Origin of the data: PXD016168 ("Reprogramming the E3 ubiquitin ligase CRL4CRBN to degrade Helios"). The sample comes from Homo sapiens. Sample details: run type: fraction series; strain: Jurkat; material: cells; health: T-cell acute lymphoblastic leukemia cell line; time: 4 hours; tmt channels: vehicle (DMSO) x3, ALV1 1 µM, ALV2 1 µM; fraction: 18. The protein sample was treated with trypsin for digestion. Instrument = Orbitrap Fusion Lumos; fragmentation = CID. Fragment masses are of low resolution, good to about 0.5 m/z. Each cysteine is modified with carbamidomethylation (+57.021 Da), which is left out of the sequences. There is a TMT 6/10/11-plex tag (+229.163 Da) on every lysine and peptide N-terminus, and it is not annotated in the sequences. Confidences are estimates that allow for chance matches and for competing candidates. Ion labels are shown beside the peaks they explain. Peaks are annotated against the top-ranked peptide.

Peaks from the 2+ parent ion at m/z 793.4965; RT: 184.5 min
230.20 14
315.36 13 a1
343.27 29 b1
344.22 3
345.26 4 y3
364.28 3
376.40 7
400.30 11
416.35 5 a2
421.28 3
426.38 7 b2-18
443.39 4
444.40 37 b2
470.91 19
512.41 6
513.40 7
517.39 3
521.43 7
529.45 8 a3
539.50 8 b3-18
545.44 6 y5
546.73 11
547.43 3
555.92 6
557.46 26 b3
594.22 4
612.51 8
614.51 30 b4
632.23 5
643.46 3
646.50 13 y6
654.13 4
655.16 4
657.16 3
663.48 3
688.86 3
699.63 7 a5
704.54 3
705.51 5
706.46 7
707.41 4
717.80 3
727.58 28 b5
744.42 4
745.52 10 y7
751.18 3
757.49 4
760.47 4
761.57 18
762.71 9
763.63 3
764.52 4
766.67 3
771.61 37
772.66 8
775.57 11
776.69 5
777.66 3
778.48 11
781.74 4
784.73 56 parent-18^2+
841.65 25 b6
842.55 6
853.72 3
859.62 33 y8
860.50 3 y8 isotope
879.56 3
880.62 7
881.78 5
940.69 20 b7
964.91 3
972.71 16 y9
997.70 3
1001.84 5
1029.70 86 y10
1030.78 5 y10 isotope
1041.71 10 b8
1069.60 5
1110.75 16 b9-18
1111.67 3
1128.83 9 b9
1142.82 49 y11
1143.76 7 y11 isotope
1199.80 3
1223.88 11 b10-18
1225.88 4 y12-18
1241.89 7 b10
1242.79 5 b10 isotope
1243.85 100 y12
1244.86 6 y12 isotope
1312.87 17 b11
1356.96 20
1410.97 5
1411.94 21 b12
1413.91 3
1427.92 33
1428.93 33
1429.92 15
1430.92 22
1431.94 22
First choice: LTLGINVTSIAVR
Est. probability: 99%
Elemental formula: C68[13C]4H129N18[15N]O20 | Monoisotopic mass: 1584.9766 Da | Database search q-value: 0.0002 | Organism: Homo sapiens